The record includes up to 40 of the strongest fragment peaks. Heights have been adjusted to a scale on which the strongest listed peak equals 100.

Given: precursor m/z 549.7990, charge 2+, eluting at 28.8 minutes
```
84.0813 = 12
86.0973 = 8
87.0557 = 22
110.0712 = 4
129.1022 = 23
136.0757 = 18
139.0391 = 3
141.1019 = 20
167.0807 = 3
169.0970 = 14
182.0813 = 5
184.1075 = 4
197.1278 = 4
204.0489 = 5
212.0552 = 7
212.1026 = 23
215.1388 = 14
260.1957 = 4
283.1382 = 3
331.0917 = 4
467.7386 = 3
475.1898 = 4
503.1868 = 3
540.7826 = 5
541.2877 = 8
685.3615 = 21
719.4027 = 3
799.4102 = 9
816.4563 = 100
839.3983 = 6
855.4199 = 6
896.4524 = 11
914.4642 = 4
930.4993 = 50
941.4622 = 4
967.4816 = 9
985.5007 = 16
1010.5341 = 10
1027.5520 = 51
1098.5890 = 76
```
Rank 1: APNPSRSEKL
Confidence: firm, 99%
Molecular formula: C46H79N15O16
Calculated mass: 1097.5829 Da
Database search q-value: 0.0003
Protein match: Coiled-coil domain-containing protein 18 (CCDC18, Q5T9S5)
Protein positions: 55-64
Protein's organism: Homo sapiens
Order taken from the database: S5-E8, K9-L10
Fragment matches: imm(K-NH3) = 84.0813, imm(L/I) = 86.0973, imm(N) = 87.0557, a2 = 141.1019, b2 = 169.0970, internal PN-CO = 184.1075, internal PN = 212.1026, y2 = 260.1957, b3 = 283.1382, precursor-NH3 2+ = 541.2877, internal PSRSEK = 685.3615, y6 = 719.4027, y7 = 816.4563, b8 = 839.3983, y8 = 930.4993, y9-NH3 = 1010.5341, y9 = 1027.5520, precursor = 1098.5890

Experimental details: The sample analysed here came from Homo sapiens. Sample conditions: extract: MHC class I immunoprecipitated peptides. The spectra come from peptides that were not subjected to protease digestion. Measurements were performed with orbitrap as the instrument.